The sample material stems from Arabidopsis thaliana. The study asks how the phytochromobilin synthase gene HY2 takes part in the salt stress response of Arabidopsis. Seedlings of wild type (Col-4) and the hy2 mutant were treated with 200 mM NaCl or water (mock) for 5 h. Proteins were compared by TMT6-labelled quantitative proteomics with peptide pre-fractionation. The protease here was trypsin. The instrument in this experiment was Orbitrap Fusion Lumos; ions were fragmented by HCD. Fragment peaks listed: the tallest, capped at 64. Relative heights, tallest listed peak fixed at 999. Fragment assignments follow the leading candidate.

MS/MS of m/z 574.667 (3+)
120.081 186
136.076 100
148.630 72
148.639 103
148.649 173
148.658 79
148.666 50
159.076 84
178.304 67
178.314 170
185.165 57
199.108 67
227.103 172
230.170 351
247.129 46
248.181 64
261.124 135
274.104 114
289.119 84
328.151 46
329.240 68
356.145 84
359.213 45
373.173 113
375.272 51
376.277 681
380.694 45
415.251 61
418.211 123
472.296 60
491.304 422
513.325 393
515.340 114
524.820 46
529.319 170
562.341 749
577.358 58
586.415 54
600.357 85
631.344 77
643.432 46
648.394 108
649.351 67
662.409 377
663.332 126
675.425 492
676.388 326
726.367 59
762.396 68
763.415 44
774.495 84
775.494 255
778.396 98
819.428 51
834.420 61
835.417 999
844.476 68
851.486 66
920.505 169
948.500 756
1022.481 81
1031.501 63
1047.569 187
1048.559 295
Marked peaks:
mz,ion
376.277,y1 +K(tmt)
491.304,y2 +D
562.341,y3 +A
675.425,y4 +L
774.495,y5 +V
415.251,b2 +(tmt)-NA
649.351,b4 +FS
778.396,b5 +E
835.417,b6 +G
948.500,b7 +L
1047.569,b8 +V
631.344,b4-H2O
920.505,a7
274.104,int SEG
120.081,imm. F
230.170,tag ion
Match: (tmt)-NAFSEGLVLADK(tmt) (prob. 0.99)
Modifications: a TMT 6/10/11-plex tag on the N-terminus and a TMT 6/10/11-plex tag on K12; Chemical formula: C72[13C]8H130N16[15N]2O23; Calculated mass: 1720.9765 Da; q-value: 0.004; Observed mass: 1720.979 Da